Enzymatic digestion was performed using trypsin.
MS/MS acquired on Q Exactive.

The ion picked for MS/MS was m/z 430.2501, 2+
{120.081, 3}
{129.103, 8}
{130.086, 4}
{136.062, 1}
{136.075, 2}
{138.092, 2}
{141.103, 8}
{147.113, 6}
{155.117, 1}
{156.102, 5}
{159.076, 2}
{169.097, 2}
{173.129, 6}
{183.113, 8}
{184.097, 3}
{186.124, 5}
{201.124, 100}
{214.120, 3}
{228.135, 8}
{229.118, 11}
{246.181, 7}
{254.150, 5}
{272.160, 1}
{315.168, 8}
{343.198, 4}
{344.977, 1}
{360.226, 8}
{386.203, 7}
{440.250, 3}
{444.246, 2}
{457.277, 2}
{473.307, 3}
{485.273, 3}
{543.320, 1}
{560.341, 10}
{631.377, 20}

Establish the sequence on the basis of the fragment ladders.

The precursor at m/z 430.2501 with charge 2+ has a neutral mass of 858.486 Da.

Reading from the C-terminal end, the y series starts at water plus a proton (19.018):
y1 147.113: +128.095 = K
y2 246.181: +99.068 = V
y3 360.226: +114.045 = N
y4 473.307: +113.081 = L/I
y5 560.341: +87.034 = S
y6 631.377: +71.036 = A
Between the last y ion and the whole peptide (MH+): 228.12 = possibly D + L/I, or E + V (order not shown)

Putting the steps together: <228.12>ASLNVK. This is not a full sequence. Mass does not tell L from I, so L stands for either.

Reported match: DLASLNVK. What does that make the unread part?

- DL: calculated 228.111, observed 228.12
The peptide's calculated mass is 858.481 Da.

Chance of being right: 0.99
Peak annotations:
147.11: y1
246.18: y2
360.23: y3
473.31: y4
560.34: y5
631.38: y6
229.12: b2
129.10: y1-H2O
130.09: y1-NH3
343.20: y3-NH3
543.32: y5-NH3
201.12: a2
272.16: a3
159.08: internal AS
186.12: internal NV-CO
214.12: internal NV
228.14: internal LN
315.17: internal SLN
386.20: internal ASLN